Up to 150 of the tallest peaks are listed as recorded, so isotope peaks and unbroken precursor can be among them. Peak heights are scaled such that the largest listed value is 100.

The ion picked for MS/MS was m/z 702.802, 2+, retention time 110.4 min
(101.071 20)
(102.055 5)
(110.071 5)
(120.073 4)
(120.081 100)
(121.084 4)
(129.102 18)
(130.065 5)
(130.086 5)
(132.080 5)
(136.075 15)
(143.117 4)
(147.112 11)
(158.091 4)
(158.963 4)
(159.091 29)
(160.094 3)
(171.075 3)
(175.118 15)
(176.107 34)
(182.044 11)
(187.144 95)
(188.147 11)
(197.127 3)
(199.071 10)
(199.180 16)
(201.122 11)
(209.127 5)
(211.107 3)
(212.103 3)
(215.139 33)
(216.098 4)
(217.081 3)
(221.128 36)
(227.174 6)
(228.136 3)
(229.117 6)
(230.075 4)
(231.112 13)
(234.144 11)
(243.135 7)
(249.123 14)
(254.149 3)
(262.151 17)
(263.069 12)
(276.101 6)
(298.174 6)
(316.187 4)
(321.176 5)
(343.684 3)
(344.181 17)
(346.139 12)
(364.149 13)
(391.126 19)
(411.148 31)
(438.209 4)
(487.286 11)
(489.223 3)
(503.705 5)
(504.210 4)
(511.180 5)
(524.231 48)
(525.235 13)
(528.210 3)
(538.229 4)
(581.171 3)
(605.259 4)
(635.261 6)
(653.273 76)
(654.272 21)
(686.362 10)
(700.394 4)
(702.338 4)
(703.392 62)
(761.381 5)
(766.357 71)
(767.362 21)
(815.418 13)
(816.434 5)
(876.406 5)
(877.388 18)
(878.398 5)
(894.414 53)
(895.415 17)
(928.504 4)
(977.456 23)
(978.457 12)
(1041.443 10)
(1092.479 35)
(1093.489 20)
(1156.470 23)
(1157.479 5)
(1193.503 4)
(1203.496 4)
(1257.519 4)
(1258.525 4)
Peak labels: 175.118 y1, 262.151 y2, 411.148 y3, 524.231 y4, 653.273 y5, 766.357 y6, 894.414 y7, 1041.443 y8, 1156.470 y9, 1257.519 y10, 249.123 b2, 364.149 b3, 511.180 b4, 158.091 y1-17, 635.261 y5-18, 876.406 y7-18, 877.388 y7-17, 977.456 y8-64, 1092.479 y9-64, 231.112 b2-18, 346.139 b3-18, 221.128 a2, 199.071 int. TD-18, 215.139 int. LE-28, 217.081 int. TD, 243.135 int. LE, 263.069 int. DM(+15.99), 276.101 int. M(+15.99)Q, 391.126 int. DM(+15.99)Q, 504.210 int. DM(+15.99)QL, 101.071 Q immonium, 102.055 E immonium, 120.081 F immonium, 121.084 F immonium M+1, 525.235 y4 M+1, 654.272 y5 M+1, 767.362 y6 M+1, 878.398 y7-17 M+1, 895.415 y7 M+1, 978.457 y8-64 M+1, 1093.489 y9-64 M+1, 1157.479 y9 M+1, 1258.525 y10 M+1
Possible peptides:
* FTDM(+15.99)QLELC(+45.99)SR [high]
Elemental formula: C57H93N15O20S3; Monoisotopic mass: 1403.5883 Da; Backbone bonds with an ion: 10 of 10; Source protein: Protein ECM21 (ECM21, P38167); Protein positions: 338-348; Neutral mass: 1403.589 Da; Residues the ladder does not order: none

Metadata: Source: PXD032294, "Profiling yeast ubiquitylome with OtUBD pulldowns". This sample is of Saccharomyces cerevisiae origin. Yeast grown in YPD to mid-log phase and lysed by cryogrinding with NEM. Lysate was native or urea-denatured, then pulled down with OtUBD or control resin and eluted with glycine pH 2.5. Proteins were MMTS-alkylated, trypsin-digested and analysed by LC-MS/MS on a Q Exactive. Sample details: material: whole cell lysate, affinity pulldown eluate; medium: YPD; time: mid-exponential phase. The digesting enzyme was trypsin. What were the spectra measured on? Q Exactive.